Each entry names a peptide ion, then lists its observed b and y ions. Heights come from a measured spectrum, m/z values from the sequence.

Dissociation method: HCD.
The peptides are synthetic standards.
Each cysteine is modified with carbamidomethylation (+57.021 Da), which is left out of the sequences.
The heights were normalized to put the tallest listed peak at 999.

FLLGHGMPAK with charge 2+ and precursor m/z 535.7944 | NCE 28
147.113	238	y1
218.150	58	y2
261.160	725	b2
315.203	371	y3
320.665	131	y6²⁺
349.176	153	y7²⁺
374.244	55	b3
378.697	12	b7²⁺
405.718	800	y8²⁺
431.265	28	b4
446.243	55	y4
462.260	324	y9²⁺
503.265	253	y5
568.324	88	b5
625.346	64	b6
640.324	220	y6
697.345	737	y7
756.386	254	b7
810.429	999	y8
853.439	29	b8
923.513	67	y9
924.476	176	b9

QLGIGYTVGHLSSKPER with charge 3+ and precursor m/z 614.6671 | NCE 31
175.119	79	y1
242.150	100	b2
299.171	256	b3
401.214	66	y3
412.255	56	b4
469.277	9	b5
477.262	30	y8²⁺
505.773	64	y9²⁺
555.307	75	y10²⁺
605.831	153	y11²⁺
616.341	23	y5
687.362	185	y12²⁺
703.373	79	y6
715.873	999	y13²⁺
772.415	177	y14²⁺
800.926	605	y15²⁺
816.457	55	y7
857.468	70	y16²⁺
953.516	23	y8
1010.538	76	y9
1109.606	18	y10
1210.654	20	y11

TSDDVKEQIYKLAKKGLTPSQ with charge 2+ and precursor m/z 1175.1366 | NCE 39
147.076	999	y1
189.087	247	b2
234.108	442	y2
304.114	170	b3
331.161	666	y3
419.141	848	b4
432.209	156	y4
518.209	178	b5
730.409	185	y7
775.347	239	b7
858.504	119	y8
903.405	149	b8
929.541	63	y9
1016.490	52	b9
1042.625	64	y10
1170.720	50	y11
1333.784	75	y12

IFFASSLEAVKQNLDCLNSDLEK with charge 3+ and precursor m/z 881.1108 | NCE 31
147.113	147	y1
261.160	999	b2
276.155	98	y2
389.239	187	y3
408.228	284	b3
479.265	110	b4
504.266	68	y4
591.298	147	y5
705.341	209	y6
766.413	75	b7
774.925	66	b14²⁺
788.885	270	y13²⁺
818.425	124	y7
838.420	148	y14²⁺
873.938	141	y15²⁺
938.459	215	y16²⁺
978.456	243	y8
995.002	138	y17²⁺
1038.518	255	y18²⁺
1082.034	371	y19²⁺
1093.483	274	y9
1117.552	368	y20²⁺
1183.589	73	b21²⁺
1191.086	555	y21²⁺
1206.567	100	y10
1264.620	123	y22²⁺
1320.610	144	y11
1448.669	122	y12
1576.764	115	y13

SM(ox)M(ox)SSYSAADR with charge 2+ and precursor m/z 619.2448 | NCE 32
175.119	270	y1
235.075	877	b2
290.146	98	y2
361.183	174	y3
382.110	180	b3
432.220	252	y4
469.142	79	b4
502.211	59	y9²⁺
519.252	486	y5
575.729	152	y10²⁺
682.315	442	y6
769.348	623	y7
856.380	999	y8
1003.415	830	y9

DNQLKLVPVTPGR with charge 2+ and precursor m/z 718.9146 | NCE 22
175.119	41	y1
230.077	28	b2
329.193	119	y3
358.136	258	b3
430.241	57	y4
471.220	256	b4
483.808	49	y9²⁺
540.350	42	y10²⁺
599.315	63	b5
604.380	56	y11²⁺
626.362	999	y6
661.401	647	y12²⁺
712.399	276	b6
725.430	332	y7
811.467	551	b7
838.515	336	y8
966.609	184	y9
1007.588	27	b9
1079.693	44	y10
1108.636	46	b10

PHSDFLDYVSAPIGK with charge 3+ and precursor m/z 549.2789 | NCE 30
147.113	70	y1
159.113	32	y3²⁺
204.134	118	y2
235.119	160	b2
317.218	25	y3
322.151	29	b3
336.208	33	y7²⁺
406.682	104	b7²⁺
414.271	473	y4
437.178	32	b4
485.308	147	y5
572.340	999	y6
584.246	251	b5
662.843	53	y12²⁺
671.409	303	y7
697.330	109	b6
812.357	598	b7
834.472	73	y8
949.499	68	y9
975.421	270	b8

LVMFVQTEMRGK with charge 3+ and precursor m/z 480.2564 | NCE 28
147.113	84	y1
204.134	15	y2
213.160	363	b2
425.216	51	y7²⁺
474.750	185	y8²⁺
491.269	75	b4
491.276	75	y4
548.284	244	y9²⁺
590.337	69	b5
613.805	999	y10²⁺
620.318	85	y5
663.339	163	y11²⁺
718.396	103	b6
721.366	371	y6
849.425	229	y7
948.486	132	b8
948.493	132	y8
1095.562	36	y9

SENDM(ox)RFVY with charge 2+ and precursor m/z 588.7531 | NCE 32
182.081	746	y1
217.082	999	b2
281.150	164	y2
331.125	62	b3
375.148	147	b6²⁺
446.152	62	b4
448.682	114	b7²⁺
480.716	24	y7²⁺
584.319	166	y4
593.187	12	b5
731.354	341	y5
749.288	292	b6
846.381	252	y6
960.424	662	y7
995.425	211	b8
1089.467	14	y8

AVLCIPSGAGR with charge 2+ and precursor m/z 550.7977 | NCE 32
171.113	166	b2
175.119	12	y1
232.140	7	y2
272.646	22	y6²⁺
284.197	81	b3
303.178	4	y3
329.188	11	y7²⁺
360.199	26	y4
409.203	6	y8²⁺
444.228	81	b4
447.231	31	y5
465.745	15	y9²⁺
515.279	1	y10²⁺
544.284	999	y6
557.312	11	b5
657.368	178	y7
817.398	210	y8
930.483	125	y9